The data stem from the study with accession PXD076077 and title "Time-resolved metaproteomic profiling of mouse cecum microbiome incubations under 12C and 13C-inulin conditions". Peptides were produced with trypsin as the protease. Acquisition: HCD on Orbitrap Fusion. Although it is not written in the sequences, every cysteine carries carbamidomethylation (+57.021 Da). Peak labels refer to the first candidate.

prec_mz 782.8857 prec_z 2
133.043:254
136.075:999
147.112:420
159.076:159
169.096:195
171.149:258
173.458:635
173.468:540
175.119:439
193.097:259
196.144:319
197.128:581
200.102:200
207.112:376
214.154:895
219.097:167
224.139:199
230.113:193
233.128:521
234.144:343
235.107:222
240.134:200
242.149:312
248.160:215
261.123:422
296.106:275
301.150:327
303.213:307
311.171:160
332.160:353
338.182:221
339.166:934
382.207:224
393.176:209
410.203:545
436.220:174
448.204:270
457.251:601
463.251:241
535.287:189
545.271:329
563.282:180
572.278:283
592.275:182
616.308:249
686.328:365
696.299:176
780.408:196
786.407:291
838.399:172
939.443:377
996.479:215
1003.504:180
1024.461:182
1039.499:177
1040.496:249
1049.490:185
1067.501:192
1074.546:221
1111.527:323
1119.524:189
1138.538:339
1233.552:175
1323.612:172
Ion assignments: y1 (147.112), y2 (234.144), y7 (838.399), y8 (939.443), y9 (1067.501), y10 (1138.538), y12 (1323.612), b2 (242.149), y9-CH4SO (1003.504), y9-H2O (1049.490), y10-CH4SO (1074.546), b2-H2O (224.139), b3-H2O (338.182), b3-NH3 (339.166), b4-NH3 (410.203), a2 (214.154), int(AQT) (301.150)
Putative peptide: QINAAQTEM(ox)NTLSK (prob. 0.99)
Monoisotopic mass: 1563.7563 Da; Share of listed intensity explained: 30%; Bonds covered: 7 of 13